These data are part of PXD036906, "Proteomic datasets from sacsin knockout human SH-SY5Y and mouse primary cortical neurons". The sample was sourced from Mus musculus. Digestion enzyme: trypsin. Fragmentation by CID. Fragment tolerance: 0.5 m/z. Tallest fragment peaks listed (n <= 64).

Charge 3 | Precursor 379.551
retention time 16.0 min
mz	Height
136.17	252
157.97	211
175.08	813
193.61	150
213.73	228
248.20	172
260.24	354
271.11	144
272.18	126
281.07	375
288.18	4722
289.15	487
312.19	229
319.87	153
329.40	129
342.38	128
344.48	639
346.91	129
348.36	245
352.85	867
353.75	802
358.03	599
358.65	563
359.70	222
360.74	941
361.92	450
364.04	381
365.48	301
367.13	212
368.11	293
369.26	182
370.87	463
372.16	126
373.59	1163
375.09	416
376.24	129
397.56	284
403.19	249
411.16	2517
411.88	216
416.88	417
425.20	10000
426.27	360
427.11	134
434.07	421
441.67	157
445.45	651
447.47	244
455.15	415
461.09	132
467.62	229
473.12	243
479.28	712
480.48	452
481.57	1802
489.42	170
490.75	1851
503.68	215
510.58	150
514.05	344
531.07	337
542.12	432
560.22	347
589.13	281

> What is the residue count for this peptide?
The peptide has 7 residues.

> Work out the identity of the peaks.
y1 175.08; y2 288.18; b4²⁺ 360.74; b5²⁺ 425.20; b6²⁺ 481.57; precursor-H2O³⁺ 373.59

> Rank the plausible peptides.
{"(tmt)-RGYNEIR": "98%"}

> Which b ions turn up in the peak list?
b4, b5 and b6.

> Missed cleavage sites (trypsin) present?
1 missed, following R1.